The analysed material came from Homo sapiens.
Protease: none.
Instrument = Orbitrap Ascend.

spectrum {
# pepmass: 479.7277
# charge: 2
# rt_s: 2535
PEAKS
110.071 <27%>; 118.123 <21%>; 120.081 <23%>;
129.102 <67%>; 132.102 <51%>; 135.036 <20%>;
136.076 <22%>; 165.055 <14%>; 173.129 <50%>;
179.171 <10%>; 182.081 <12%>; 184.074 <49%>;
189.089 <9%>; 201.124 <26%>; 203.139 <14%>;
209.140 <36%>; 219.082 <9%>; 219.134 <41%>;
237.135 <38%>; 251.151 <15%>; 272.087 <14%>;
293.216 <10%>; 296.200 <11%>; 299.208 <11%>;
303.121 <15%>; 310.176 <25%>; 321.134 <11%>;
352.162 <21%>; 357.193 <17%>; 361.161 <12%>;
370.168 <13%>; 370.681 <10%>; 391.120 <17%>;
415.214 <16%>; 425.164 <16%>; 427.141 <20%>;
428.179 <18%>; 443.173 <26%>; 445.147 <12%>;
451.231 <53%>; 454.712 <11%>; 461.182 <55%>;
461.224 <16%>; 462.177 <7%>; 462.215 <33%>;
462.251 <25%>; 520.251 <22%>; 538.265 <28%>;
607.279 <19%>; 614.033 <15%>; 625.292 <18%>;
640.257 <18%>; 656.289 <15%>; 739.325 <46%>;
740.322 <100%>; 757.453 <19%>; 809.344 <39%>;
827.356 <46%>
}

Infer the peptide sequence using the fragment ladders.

The precursor has m/z 479.7277 and charge 2+, which gives a neutral mass of 957.441 Da.

Stepping through the b ions from the N-terminus, beginning from a proton (1.007):
b2 237.135: +236.128 = a gap that may be H + V (this step gives no order)
b3 352.162: +115.027 = D
b4 451.231: +99.069 = V
b5 538.265: +87.034 = S
b6 625.292: +87.027 = S
b7 740.322: +115.030 = D
b8 827.356: +87.034 = S
Step from the final b ion to the whole peptide (MH+ - H2O): 113.08 = L/I

These steps get as far as [gap 236.128]DVSSDSL, leaving the gaps open. Any L could be I.

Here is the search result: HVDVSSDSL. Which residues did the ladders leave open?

HV accounts for the 236.128 gap (calc. 236.127).
Whole peptide: calculated 957.440 Da, measured 957.441.

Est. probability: 99%
Marked peaks: 110.071 immonium H, 132.102 y(1), 201.124 y(2)-H2O, 209.140 a(2), 219.134 y(2), 237.135 b(2), 352.162 b(3), 451.231 b(4), 520.251 b(5)-H2O, 538.265 b(5), 607.279 b(6)-H2O, 625.292 b(6), 740.322 b(7), 809.344 b(8)-H2O, 827.356 b(8)